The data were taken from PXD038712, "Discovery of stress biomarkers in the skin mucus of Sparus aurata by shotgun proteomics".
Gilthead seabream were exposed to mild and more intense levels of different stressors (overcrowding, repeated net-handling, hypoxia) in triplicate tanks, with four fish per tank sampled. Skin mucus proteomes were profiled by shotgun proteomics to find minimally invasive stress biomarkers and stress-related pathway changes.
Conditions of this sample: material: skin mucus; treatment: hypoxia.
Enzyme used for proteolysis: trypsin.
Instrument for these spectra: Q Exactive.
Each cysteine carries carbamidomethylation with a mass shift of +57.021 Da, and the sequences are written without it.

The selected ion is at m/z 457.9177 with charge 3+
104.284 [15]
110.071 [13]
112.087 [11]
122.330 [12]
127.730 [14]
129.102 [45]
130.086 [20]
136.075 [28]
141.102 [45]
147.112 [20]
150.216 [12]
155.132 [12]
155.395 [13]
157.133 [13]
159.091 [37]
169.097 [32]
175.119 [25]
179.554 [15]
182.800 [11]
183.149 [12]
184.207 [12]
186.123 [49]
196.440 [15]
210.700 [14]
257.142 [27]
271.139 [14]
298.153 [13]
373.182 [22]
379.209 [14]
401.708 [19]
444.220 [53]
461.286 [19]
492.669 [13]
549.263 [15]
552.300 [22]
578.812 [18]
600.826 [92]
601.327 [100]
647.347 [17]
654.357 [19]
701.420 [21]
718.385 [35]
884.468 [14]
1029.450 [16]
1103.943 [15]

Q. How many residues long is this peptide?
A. It contains 12 residues.

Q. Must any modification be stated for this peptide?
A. No, none.

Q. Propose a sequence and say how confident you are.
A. TDRAPLAADWKK
Est. probability: 99%

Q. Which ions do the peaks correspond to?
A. 147.112 = y1, 461.286 = y3, 647.347 = y5, 718.385 = y6, 373.182 = b3, 444.220 = b4, 271.139 = b5++, 654.357 = b6, 129.102 = y1-H2O, 130.086 = y1-NH3, 112.087 = imm(R-NH3), 159.091 = imm(W)